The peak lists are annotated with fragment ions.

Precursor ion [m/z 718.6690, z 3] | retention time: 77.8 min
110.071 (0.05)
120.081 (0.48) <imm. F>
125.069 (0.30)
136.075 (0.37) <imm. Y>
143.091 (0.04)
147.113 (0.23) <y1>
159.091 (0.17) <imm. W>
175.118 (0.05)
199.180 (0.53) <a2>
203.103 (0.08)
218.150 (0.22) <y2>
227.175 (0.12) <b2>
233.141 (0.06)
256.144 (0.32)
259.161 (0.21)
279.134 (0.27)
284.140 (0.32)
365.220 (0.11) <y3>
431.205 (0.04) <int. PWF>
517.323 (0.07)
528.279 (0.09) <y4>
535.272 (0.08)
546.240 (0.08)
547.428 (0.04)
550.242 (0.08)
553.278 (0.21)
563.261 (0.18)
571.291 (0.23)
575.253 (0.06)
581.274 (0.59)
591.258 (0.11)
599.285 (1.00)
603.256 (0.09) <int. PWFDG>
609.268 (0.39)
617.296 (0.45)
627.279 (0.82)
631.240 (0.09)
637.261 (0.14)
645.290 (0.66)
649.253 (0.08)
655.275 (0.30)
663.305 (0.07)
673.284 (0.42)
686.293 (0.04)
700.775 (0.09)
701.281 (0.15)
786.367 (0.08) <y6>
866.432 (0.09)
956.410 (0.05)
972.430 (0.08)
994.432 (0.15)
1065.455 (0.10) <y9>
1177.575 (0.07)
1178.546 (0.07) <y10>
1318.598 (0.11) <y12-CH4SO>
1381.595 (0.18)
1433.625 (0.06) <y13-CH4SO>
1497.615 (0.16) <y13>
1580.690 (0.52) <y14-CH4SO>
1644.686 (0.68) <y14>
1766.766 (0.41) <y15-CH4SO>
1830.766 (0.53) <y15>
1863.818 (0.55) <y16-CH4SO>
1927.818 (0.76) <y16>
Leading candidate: LLPWFDGM(ox)LAADEEYFAK + a sodium ion in place of a proton (+21.982 Da) (site open)
Confidence in the match: 85%
Neutral mass: 2152.985 Da

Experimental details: The digest was prepared with trypsin.